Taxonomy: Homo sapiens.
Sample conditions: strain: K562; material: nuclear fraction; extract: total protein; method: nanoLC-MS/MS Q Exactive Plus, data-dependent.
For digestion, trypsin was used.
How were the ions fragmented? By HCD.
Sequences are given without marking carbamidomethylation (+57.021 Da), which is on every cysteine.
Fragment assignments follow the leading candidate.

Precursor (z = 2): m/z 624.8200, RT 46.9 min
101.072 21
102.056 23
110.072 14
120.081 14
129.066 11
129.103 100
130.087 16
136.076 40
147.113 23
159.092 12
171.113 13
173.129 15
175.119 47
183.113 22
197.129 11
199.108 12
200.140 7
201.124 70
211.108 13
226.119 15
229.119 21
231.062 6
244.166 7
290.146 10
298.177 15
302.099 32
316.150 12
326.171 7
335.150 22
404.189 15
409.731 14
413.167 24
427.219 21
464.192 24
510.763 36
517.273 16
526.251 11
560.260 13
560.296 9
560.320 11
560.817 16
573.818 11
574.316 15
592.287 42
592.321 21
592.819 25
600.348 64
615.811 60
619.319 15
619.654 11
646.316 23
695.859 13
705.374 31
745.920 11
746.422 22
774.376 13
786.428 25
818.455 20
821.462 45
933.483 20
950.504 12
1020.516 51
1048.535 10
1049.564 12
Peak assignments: 175.119 (y1); 335.150 (y2); 464.192 (y3); 592.287 (y4); 705.374 (y5); 818.455 (y6); 409.731 (y6++); 933.483 (y7); 1020.516 (y8); 510.763 (y8++); 560.296 (y9++); 229.119 (b2); 316.150 (b3); 211.108 (b2-H2O); 413.167 (b4-H2O); 526.251 (b5-H2O); 102.056 (a1); 201.124 (a2); 615.811 (prec-H2O++)
Suggested sequence: EVSDLIKECR (0.99)
Modified residues: only the fixed ones
Calculated mass: 1247.6180 Da
Precursor error: +6.0 ppm
Matched intensity: 39%
From protein: Nuclear pore complex protein Nup205 (NUP205, Q92621)
Position in protein: 216-225
Taxon: Homo sapiens
Order not shown by the fragments: none